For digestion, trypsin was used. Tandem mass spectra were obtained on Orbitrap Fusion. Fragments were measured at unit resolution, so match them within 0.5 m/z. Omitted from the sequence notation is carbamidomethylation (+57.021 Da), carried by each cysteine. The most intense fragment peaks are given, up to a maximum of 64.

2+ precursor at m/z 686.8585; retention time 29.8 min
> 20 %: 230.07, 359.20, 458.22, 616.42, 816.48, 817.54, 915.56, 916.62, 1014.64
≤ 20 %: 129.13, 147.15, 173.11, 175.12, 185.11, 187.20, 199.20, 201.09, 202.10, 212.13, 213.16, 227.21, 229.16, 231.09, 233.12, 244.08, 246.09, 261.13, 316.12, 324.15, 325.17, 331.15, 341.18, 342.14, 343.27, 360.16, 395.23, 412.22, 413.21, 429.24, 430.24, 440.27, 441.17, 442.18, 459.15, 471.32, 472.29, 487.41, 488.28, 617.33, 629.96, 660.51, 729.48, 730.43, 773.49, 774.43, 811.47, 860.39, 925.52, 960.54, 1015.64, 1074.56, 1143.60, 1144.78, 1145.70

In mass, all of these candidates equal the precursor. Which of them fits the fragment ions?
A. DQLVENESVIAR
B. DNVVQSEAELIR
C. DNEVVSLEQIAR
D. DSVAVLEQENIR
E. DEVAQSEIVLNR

The answer is C. A count of matched b and y ions gives 8 for A, 5 for B, 12 for C, 2 for D and 2 for E.

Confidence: confident, 99%
Identified fragments: y1 (175.12), b2-H2O (212.13), b2-NH3 (213.16), y2-NH3 (229.16), b2 (230.07), y2 (246.09), a3 (331.15), b3-H2O (341.18), b3-NH3 (342.14), b3 or y3 (359.20), a4 (430.24), b4-H2O (440.27), b4-NH3 (441.17), b4-NH3 isotope (442.18), b4 (458.22), b4 isotope (459.15), y4 (487.41), y4 isotope (488.28), y5 (616.42), y5 isotope (617.33), y6 (729.48), y6 isotope (730.43), y7 (816.48), y7 isotope (817.54), y8 (915.56), y8 isotope (916.62), y9 (1014.64), y9 isotope (1015.64), y10 (1143.60), y10 isotope (1144.78)